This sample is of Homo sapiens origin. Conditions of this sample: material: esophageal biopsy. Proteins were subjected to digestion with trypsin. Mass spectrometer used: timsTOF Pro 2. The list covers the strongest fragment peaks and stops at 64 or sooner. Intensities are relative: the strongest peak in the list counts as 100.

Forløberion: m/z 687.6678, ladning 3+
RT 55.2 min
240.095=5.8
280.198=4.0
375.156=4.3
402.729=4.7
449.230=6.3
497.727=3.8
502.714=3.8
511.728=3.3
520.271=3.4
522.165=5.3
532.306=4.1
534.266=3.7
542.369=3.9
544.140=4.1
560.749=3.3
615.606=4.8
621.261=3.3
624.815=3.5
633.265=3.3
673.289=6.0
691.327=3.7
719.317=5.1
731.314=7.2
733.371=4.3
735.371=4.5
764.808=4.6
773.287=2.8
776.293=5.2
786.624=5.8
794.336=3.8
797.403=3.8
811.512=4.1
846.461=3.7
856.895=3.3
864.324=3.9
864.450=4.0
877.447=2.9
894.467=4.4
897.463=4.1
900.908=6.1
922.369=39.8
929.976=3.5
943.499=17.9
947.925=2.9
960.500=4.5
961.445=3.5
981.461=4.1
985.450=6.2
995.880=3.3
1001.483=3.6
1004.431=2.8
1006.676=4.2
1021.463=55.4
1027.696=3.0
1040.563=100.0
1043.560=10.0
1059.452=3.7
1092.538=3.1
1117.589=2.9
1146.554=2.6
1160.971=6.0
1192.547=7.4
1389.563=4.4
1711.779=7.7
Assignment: SDSDKSSSQVPPILQETDK
Match probability: 90%
Formula: C85H141N23O36
Calculated mass: 2059.9910 Da
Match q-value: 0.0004
Species: Homo sapiens
Order not shown by the fragments: S1-D2, S3-Q9, L14-K19
Fragment annotation:
b10-NH3++: 502.714
y6+: 733.371
b8-H2O+: 776.293
y7+: 846.461
y16-H2O++: 877.447
b9+: 922.369
y17++: 929.976
y8+: 943.499
b10-NH3+: 1004.431
b10+: 1021.463
y9+: 1040.563